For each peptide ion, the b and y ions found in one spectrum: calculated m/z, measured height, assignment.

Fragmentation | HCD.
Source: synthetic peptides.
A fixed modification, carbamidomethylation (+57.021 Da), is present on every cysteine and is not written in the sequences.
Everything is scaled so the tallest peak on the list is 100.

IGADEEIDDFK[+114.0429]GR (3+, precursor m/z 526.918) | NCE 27
[
171.113 / 26 "b2"
175.119 / 6 "y1"
232.140 / 36 "y2"
242.150 / 4 "b3"
311.177 / 13 "y4²⁺"
357.177 / 6 "b4"
368.690 / 6 "y5²⁺"
426.204 / 8 "y6²⁺"
474.278 / 37 "y3"
482.746 / 7 "y7²⁺"
486.219 / 7 "b5"
547.267 / 6 "y8²⁺"
611.789 / 8 "y9²⁺"
615.262 / 38 "b6"
621.347 / 30 "y4"
669.302 / 14 "y10²⁺"
704.821 / 30 "y11²⁺"
728.346 / 8 "b7"
733.331 / 87 "y12²⁺"
736.374 / 34 "y5"
843.373 / 4 "b8"
851.401 / 100 "y6"
958.400 / 11 "b9"
964.485 / 44 "y7"
1093.527 / 17 "y8"
1222.570 / 3 "y9"
]

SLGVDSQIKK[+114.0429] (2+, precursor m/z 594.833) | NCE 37
[
201.123 / 58 "b2"
258.145 / 66 "b3"
261.156 / 33 "y1"
389.251 / 100 "y2"
502.335 / 32 "y3"
630.393 / 5 "y4"
717.425 / 30 "y5"
832.452 / 53 "y6"
931.521 / 12 "y7"
988.542 / 49 "y8"
]

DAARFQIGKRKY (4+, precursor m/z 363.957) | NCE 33
[
182.081 / 12 "y1"
187.071 / 17 "b2"
297.690 / 4 "y4²⁺"
310.176 / 5 "y2"
326.200 / 40 "y5²⁺"
382.742 / 24 "y6²⁺"
399.240 / 20 "y9³⁺"
414.210 / 2 "b4"
422.919 / 100 "y10³⁺"
446.598 / 23 "y11³⁺"
466.277 / 9 "y3"
520.306 / 5 "y8²⁺"
594.372 / 8 "y4"
598.357 / 2 "y9²⁺"
633.875 / 3 "y10²⁺"
651.394 / 44 "y5"
764.478 / 6 "y6"
]

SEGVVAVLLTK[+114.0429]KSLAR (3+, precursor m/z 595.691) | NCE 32
[
175.119 / 22 "y1"
217.082 / 46 "b2"
246.156 / 8 "y2"
274.103 / 38 "b3"
373.172 / 15 "b4"
446.272 / 10 "y4"
515.822 / 13 "y8²⁺"
572.364 / 29 "y9²⁺"
574.367 / 16 "y5"
621.898 / 42 "y10²⁺"
657.417 / 69 "y11²⁺"
706.951 / 100 "y12²⁺"
756.485 / 14 "y13²⁺"
784.996 / 90 "y14²⁺"
816.505 / 10 "y6"
917.553 / 39 "y7"
1030.637 / 36 "y8"
1143.721 / 19 "y9"
1242.789 / 11 "y10"
1313.826 / 9 "y11"
]

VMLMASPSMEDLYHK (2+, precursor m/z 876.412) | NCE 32
[
147.113 / 13 "y1"
231.116 / 100 "b2"
284.172 / 21 "y2"
344.200 / 63 "b3"
447.235 / 18 "y3"
546.278 / 4 "b5"
560.261 / 9 "y9²⁺"
603.777 / 11 "y10²⁺"
675.346 / 13 "y5"
730.363 / 4 "b7"
761.357 / 6 "y13²⁺"
804.389 / 8 "y6"
935.429 / 8 "y7"
1022.461 / 16 "y8"
1119.514 / 98 "y9"
1206.546 / 58 "y10"
1277.583 / 49 "y11"
1408.624 / 24 "y12"
1521.708 / 11 "y13"
]

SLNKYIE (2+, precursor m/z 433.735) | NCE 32
[
148.060 / 100 "y1"
201.123 / 39 "b2"
261.145 / 12 "y2"
315.166 / 10 "b3"
424.208 / 5 "y3"
443.261 / 23 "b4"
552.303 / 12 "y4"
606.325 / 66 "b5"
666.346 / 39 "y5"
719.409 / 9 "b6"
]

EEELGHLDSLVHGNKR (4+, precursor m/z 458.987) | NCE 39
[
175.119 / 37 "y1"
259.092 / 5 "b2"
303.214 / 4 "y2"
306.172 / 71 "y5²⁺"
355.706 / 11 "y6²⁺"
412.248 / 3 "y7²⁺"
417.257 / 8 "y3"
425.902 / 15 "y11³⁺"
444.909 / 12 "y12³⁺"
455.764 / 16 "y8²⁺"
474.278 / 100 "y4"
482.604 / 3 "y13³⁺"
513.278 / 16 "y9²⁺"
569.820 / 20 "y10²⁺"
611.337 / 93 "y5"
638.349 / 4 "y11²⁺"
666.860 / 3 "y12²⁺"
710.406 / 25 "y6"
723.402 / 2 "y13²⁺"
823.490 / 4 "y7"
910.522 / 8 "y8"
1025.549 / 8 "y9"
1138.633 / 4 "y10"
]

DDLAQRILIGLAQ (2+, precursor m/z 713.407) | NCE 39
[
147.076 / 100 "y1"
218.114 / 76 "y2"
231.061 / 9 "b2"
331.198 / 2 "y3"
344.145 / 12 "b3"
350.175 / 4 "b6²⁺"
388.219 / 4 "y4"
406.717 / 3 "b7²⁺"
415.182 / 8 "b4"
463.259 / 2 "b8²⁺"
501.303 / 3 "y5"
543.241 / 3 "b5"
699.342 / 28 "b6"
812.426 / 17 "b7"
883.572 / 5 "y8"
925.510 / 34 "b8"
1011.631 / 13 "y9"
1038.594 / 15 "b9"
1082.668 / 7 "y10"
1095.616 / 57 "b10"
1208.700 / 17 "b11"
1279.737 / 8 "b12"
]

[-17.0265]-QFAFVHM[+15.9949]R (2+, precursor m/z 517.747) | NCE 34
[
175.119 / 23 "y1"
259.108 / 13 "b2"
279.644 / 21 "y4²⁺"
322.154 / 31 "y2"
330.145 / 49 "b3"
353.179 / 29 "y5²⁺"
388.697 / 20 "y6²⁺"
459.213 / 100 "y3"
462.231 / 2 "y7²⁺"
477.213 / 29 "b4"
558.282 / 58 "y4"
576.282 / 3 "b5"
705.350 / 19 "y5"
713.341 / 8 "b6"
776.387 / 8 "y6"
]

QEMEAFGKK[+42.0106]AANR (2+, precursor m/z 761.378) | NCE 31
[
175.119 / 11 "y1"
258.108 / 30 "b2"
289.162 / 4 "y2"
360.199 / 13 "y3"
389.149 / 11 "b3"
393.733 / 3 "y7²⁺"
431.236 / 26 "y4"
467.267 / 13 "y8²⁺"
502.785 / 17 "y9²⁺"
518.192 / 3 "b4"
567.307 / 16 "y10²⁺"
589.229 / 3 "b5"
601.342 / 34 "y5"
632.827 / 41 "y11²⁺"
697.348 / 13 "y12²⁺"
729.437 / 14 "y6"
786.458 / 100 "y7"
933.526 / 72 "y8"
1004.564 / 64 "y9"
1133.606 / 87 "y10"
1264.647 / 44 "y11"
]

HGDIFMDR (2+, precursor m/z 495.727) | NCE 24
[
175.119 / 33 "y1"
195.088 / 34 "b2"
290.146 / 2 "y2"
310.115 / 19 "b3"
421.186 / 5 "y3"
423.199 / 13 "b4"
568.255 / 18 "y4"
570.267 / 6 "b5"
681.339 / 24 "y5"
701.308 / 4 "b6"
796.366 / 37 "y6"
816.334 / 23 "b7"
853.387 / 100 "y7"
]

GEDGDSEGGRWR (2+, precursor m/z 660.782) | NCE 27
[
175.119 / 6 "y1"
187.071 / 3 "b2"
302.098 / 2 "b3"
361.198 / 4 "y2"
424.212 / 75 "y7²⁺"
474.147 / 1 "b5"
510.236 / 100 "y9²⁺"
567.750 / 36 "y10²⁺"
631.342 / 8 "y5"
690.221 / 2 "b7"
847.417 / 2 "y7"
960.365 / 3 "b10"
1146.445 / 2 "b11"
]

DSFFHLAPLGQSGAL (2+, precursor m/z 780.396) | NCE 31
[
132.102 / 19 "y1"
203.066 / 4 "b2"
203.139 / 19 "y2"
260.160 / 5 "y3"
347.193 / 7 "y4"
458.222 / 11 "b8²⁺"
532.273 / 5 "y6"
543.274 / 9 "b10²⁺"
607.304 / 4 "b11²⁺"
634.262 / 17 "b5"
650.820 / 9 "b12²⁺"
679.330 / 11 "b13²⁺"
714.849 / 6 "b14²⁺"
742.409 / 27 "y8"
747.346 / 30 "b6"
818.383 / 100 "b7"
915.436 / 5 "b8"
1028.520 / 29 "b9"
1085.542 / 17 "b10"
1213.600 / 12 "b11"
1428.691 / 5 "b14"
]

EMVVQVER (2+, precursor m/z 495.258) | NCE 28
[
175.119 / 10 "y1"
261.090 / 31 "b2"
266.148 / 3 "y4²⁺"
304.162 / 16 "y2"
315.682 / 13 "y5²⁺"
360.159 / 10 "b3"
365.216 / 5 "y6²⁺"
403.230 / 38 "y3"
459.227 / 1 "b4"
531.289 / 100 "y4"
630.357 / 96 "y5"
729.425 / 62 "y6"
860.466 / 2 "y7"
]